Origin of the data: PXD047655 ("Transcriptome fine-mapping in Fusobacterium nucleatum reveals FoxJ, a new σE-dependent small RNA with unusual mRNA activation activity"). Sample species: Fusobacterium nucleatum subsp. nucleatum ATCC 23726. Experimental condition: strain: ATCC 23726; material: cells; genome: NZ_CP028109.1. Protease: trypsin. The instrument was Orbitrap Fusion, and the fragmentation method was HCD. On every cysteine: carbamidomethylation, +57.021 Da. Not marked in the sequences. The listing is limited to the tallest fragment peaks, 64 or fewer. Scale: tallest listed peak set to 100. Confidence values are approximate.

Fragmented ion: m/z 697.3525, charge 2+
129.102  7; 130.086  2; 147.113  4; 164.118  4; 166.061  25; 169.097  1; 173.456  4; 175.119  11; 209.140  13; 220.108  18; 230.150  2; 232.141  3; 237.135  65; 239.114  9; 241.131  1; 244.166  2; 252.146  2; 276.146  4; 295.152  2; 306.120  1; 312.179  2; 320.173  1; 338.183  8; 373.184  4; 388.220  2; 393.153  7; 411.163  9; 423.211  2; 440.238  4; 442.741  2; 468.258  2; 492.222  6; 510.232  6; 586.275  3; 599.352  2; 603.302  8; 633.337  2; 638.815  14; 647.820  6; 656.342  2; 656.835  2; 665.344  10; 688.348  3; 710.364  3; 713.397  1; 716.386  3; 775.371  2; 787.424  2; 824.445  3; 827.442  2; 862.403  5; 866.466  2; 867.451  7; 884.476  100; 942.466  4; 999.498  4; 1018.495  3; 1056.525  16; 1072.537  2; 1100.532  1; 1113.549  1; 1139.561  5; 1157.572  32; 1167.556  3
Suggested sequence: VHTGDPAIYGAHR (0.99)
Mods: none | Calculated monoisotopic mass: 1392.6898 Da | Error: +0.4 ppm | Matched intensity: 70% | Bonds covered: 11 of 12 | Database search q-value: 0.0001 | Source protein: Precorrin-4 C(11)-methyltransferase (cobM, D5R9Z9) | Residues: 84-96 | Species: Fusobacterium nucleatum | Observed mass: 1392.690 Da | Residues the ladder does not order: G10-A11
Labelled peaks:
y8	884.476
b2	237.135
y11	1157.572
y10	1056.525
y12-H2O(2+)	638.815
a2	209.140
y1	175.119
internal HTGD	411.163
internal HT	239.114
b3	338.183
y5	603.302
y8-NH3	867.451
b5-H2O	492.222
b5	510.232
y12(2+)	647.820
y11-H2O	1139.561
y9	999.498
y4	440.238
y6	716.386
parent-H2O(2+)	688.348
y5-NH3	586.275
y2-NH3	295.152
y2	312.179
y7	787.424
y4-NH3	423.211
y8(2+)	442.741
b3-H2O	320.173
internal PA	169.097